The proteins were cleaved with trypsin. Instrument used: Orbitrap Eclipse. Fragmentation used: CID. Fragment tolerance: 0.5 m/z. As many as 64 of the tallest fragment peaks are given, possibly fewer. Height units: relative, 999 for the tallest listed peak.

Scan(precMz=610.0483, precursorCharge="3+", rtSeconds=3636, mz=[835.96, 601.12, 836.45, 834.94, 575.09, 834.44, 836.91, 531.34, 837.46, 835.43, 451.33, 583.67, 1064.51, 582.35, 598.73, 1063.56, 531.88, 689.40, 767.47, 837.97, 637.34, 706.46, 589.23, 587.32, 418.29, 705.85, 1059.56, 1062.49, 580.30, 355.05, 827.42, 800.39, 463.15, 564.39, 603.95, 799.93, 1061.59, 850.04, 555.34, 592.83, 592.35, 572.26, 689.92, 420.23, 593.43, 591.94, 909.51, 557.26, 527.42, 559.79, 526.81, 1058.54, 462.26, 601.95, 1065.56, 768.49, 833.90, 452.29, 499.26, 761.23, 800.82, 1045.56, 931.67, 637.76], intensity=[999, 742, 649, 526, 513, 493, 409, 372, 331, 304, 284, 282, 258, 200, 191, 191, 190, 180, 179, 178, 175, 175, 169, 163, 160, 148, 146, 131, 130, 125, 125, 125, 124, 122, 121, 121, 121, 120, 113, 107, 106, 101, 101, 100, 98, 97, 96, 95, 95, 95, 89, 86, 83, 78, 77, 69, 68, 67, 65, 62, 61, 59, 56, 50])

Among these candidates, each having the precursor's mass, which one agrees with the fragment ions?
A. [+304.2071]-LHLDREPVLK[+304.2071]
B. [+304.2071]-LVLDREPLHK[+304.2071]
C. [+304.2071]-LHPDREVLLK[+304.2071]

C, namely [+304.2071]-LHPDREVLLK[+304.2071]. Per candidate, the matched b and y ions number 9 for A, 5 for B and 13 for C.

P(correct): 0.99
Peak assignments: 531.34 [y(6)++], 451.33 [y(1)+], 689.40 [b(9)++], 767.47 [b(4)+], 637.34 [y(8)++], 589.23 [y(7)++], 418.29 [b(1)+], 705.85 [y(9)++], 564.39 [y(2)+], 1061.59 [y(6)+], 555.34 [b(2)+], 526.81 [b(6)++], 462.26 [b(5)++], 768.49 [b(4)+ M+1], 452.29 [y(1)+ M+1]